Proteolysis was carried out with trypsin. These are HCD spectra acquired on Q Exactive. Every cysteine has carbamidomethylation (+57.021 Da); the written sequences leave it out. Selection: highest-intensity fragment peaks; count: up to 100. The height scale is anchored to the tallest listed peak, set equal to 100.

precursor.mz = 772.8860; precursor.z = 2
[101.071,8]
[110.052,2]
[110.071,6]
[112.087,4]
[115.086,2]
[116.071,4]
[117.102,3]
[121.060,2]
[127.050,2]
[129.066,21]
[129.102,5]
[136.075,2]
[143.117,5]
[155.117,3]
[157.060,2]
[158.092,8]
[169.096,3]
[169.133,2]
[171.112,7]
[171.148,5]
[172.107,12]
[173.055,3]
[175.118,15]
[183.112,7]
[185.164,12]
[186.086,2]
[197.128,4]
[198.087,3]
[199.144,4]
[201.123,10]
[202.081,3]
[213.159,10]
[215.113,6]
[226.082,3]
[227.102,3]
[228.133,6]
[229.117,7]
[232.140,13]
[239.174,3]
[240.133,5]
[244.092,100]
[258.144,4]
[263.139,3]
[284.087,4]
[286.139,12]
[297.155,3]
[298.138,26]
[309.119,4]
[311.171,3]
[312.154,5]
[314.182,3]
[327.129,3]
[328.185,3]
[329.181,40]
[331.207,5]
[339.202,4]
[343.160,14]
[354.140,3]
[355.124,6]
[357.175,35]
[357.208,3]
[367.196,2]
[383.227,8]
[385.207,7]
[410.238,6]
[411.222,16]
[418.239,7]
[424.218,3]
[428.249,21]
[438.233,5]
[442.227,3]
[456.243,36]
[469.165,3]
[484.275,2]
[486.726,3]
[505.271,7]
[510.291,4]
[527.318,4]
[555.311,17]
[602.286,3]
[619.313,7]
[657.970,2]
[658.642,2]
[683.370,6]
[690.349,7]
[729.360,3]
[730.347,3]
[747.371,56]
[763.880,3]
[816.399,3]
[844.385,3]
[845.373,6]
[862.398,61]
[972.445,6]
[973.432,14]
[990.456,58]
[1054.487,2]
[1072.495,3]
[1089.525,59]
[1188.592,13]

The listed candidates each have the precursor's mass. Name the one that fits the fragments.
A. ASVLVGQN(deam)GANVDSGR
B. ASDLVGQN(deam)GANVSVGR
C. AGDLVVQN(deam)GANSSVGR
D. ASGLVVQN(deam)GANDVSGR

C = AGDLVVQN(deam)GANSSVGR. b and y ions matched: 4 for A, 4 for B, 18 for C and 6 for D.

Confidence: 99%
Annotation: 101.071 = a2, 112.087 = imm R-NH3, 129.066 = b2, 158.092 = y1-NH3, 171.148 = internal VV-CO, 173.055 = internal GD, 175.118 = y1, 185.164 = internal LV-CO, 186.086 = internal AN, 199.144 = internal VV, 201.123 = internal DL-CO, 202.081 = internal NS, 213.159 = internal LV, 215.113 = y2-NH3, 226.082 = b3-H2O, 228.133 = internal VQ, 229.117 = internal DL, 232.140 = y2, 244.092 = b3, 286.139 = internal GDL, 314.182 = y3-NH3, 328.185 = internal DLV, 329.181 = a4, 331.207 = y3, 343.160 = internal VQN(deam), 357.175 = b4, 385.207 = internal GDLV, 418.239 = y4, 428.249 = a5, 438.233 = b5-H2O, 442.227 = internal VVQN(deam), 456.243 = b5, 486.726 = y10-H2O^2, 505.271 = y5, 527.318 = a6, 555.311 = b6, 602.286 = y6-NH3, 619.313 = y6, 683.370 = b7, 690.349 = y7, 729.360 = y8-H2O, 730.347 = y8-NH3, 747.371 = y8, 763.880 = precursor-H2O^2, 844.385 = y9-H2O, 845.373 = y9-NH3, 862.398 = y9, 972.445 = y10-H2O, 973.432 = y10-NH3, 990.456 = y10, 1072.495 = y11-NH3, 1089.525 = y11, 1188.592 = y12